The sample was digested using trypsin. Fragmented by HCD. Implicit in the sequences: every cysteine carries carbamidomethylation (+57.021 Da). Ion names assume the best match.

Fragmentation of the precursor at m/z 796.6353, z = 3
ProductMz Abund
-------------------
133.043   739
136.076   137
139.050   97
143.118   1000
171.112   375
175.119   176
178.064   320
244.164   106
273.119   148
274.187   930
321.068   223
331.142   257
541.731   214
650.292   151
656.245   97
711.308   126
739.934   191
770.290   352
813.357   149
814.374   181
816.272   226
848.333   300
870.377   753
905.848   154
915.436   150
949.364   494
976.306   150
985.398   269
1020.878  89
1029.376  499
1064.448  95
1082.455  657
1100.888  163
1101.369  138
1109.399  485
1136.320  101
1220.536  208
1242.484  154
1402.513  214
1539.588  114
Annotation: y1 175.119, y2 274.187, y5 650.292, y6 813.357, y7 870.377, y8 985.398, y9 1082.455, y9^2 541.731, y10 1242.484, y11 1402.513, y12 1539.588, y12^2 770.290, y14^2 848.333, y15^2 905.848, y16^2 949.364, y17^2 1029.376, y18^2 1109.399, y18^3 739.934, b2 171.112, b3 331.142, y9-18 1064.448, y18-17^2 1100.888, a2 143.118, internal-CC 321.068, immonium C(cam) 133.043, immonium Y 136.076
Interpretation: AVCCSDGVHCCPN(deam)GYTCDVR [99%]
Monoisotopic mass: 2386.8857 Da; Share of listed intensity explained: 81%; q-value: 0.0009